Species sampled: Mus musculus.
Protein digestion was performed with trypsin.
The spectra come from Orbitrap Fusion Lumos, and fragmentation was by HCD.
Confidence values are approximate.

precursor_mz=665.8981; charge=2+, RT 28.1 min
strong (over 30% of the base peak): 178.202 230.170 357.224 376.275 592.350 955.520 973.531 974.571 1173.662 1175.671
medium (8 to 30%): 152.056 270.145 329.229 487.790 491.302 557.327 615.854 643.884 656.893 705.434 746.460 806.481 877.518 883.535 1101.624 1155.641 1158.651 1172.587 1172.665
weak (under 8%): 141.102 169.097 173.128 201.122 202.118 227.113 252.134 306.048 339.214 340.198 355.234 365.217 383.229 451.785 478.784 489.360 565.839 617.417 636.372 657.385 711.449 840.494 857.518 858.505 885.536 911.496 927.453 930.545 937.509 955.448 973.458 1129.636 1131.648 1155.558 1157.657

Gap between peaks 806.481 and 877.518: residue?
Observed 71.037, residue mass 71.037, matched to alanine (A).

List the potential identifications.
LSRPATITDK[+229.1629]
Probability correct: 99%

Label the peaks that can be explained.
141.102 [PA-CO internal], 169.097 [PA internal], 173.128 [a2], 201.122 [b2], 230.170 [whole tag], 252.134 [PAT-H2O internal], 270.145 [PAT internal], 329.229 [a3], 339.214 [b3-H2O], 340.198 [b3-NH3], 357.224 [b3], 376.275 [y1], 383.229 [PATI internal], 478.784 [y7-H2O^2], 487.790 [y7^2], 491.302 [y2], 557.327 [y8-NH3^2], 565.839 [y8^2], 592.350 [y3], 656.893 [precursor-H2O^2], 657.385 [precursor-NH3^2], 705.434 [y4], 806.481 [y5], 840.494 [b8], 877.518 [y6], 937.509 [b9-H2O], 955.520 [b9], 974.571 [y7]